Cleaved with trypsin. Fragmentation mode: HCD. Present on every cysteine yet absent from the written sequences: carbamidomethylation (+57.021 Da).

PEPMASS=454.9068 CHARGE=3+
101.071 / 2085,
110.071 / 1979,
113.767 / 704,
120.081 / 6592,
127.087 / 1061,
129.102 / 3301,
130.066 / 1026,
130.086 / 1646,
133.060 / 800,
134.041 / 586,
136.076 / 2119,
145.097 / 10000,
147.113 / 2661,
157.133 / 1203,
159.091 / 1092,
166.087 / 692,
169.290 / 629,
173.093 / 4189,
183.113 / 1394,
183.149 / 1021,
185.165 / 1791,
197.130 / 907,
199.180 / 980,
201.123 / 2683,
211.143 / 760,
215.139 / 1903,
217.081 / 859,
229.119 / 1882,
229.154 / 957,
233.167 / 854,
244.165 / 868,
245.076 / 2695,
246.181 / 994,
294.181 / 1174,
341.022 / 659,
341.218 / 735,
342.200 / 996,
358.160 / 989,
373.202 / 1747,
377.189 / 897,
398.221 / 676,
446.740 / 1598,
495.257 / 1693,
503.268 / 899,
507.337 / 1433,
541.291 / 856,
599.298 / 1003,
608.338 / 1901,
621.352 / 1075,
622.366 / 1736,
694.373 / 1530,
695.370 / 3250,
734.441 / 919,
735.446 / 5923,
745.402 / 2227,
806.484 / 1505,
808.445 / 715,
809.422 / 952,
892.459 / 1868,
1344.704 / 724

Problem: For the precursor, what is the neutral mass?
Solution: Mass (neutral) 1361.699 Da, computed as (m/z − 1.00728) × 3.

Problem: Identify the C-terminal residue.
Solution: K, that is, lysine.

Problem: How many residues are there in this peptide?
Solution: Residues: 11.

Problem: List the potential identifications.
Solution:
#1 LDEIFHLSNFK (0.99)

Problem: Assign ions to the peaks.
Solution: {"y1": 147.11, "y2": 294.18, "y4": 495.26, "y5": 608.34, "y6": 745.40, "y6 2+": 373.20, "y7": 892.46, "y7 2+": 446.74, "b2": 229.12, "b3": 358.16, "y1-H2O": 129.10, "y1-NH3": 130.09, "a2": 201.12, "int. IFH": 398.22, "immonium H": 110.07, "immonium F": 120.08}

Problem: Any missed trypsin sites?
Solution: None were missed.

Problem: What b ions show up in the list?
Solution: b2 and b3.

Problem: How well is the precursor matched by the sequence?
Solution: The error is +0.5 ppm relative to the theoretical m/z of 454.9066.

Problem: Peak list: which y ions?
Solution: y1, y2, y4, y5, y6 and y7.